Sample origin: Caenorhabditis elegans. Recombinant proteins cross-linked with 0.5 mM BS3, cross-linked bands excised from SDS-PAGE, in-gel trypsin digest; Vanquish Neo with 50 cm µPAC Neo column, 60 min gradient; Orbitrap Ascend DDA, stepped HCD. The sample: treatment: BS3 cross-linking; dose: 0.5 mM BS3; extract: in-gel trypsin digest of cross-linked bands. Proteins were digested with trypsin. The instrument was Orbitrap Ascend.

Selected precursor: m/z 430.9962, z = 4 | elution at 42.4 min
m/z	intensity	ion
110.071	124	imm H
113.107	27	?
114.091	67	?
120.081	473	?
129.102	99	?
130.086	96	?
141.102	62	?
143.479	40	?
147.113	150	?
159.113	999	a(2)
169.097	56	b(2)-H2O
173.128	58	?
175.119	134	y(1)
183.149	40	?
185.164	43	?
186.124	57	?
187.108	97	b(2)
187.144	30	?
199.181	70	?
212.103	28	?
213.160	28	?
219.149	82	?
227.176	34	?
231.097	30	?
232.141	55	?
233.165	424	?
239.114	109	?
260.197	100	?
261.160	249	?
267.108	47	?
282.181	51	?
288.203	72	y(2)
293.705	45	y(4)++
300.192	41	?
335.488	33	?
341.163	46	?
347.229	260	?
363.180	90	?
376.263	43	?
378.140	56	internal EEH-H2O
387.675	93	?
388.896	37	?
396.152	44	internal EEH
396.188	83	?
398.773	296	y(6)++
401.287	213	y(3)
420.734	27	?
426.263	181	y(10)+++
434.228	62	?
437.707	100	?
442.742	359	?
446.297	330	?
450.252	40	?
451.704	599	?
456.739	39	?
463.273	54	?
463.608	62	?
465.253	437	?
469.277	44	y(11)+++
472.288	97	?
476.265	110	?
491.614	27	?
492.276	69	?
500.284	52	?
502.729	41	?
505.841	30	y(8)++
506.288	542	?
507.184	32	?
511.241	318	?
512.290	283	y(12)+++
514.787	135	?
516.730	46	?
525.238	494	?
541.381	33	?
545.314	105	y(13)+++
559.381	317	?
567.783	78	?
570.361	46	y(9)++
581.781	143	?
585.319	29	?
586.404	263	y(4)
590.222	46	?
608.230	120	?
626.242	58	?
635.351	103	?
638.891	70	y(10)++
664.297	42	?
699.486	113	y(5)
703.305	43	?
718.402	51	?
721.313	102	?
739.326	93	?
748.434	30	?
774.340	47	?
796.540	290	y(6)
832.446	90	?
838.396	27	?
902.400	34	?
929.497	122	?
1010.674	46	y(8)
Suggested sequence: SVEEHETLPLK[Carbamidomethyl]IIR
Match probability: 0.90
Runners-up: none
Chemical formula: C76H129N21O24; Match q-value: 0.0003; Protein match: Zinc finger protein sdc-3 (sdc-3, P34706); Species: Caenorhabditis elegans; Neutral mass: 1719.956 Da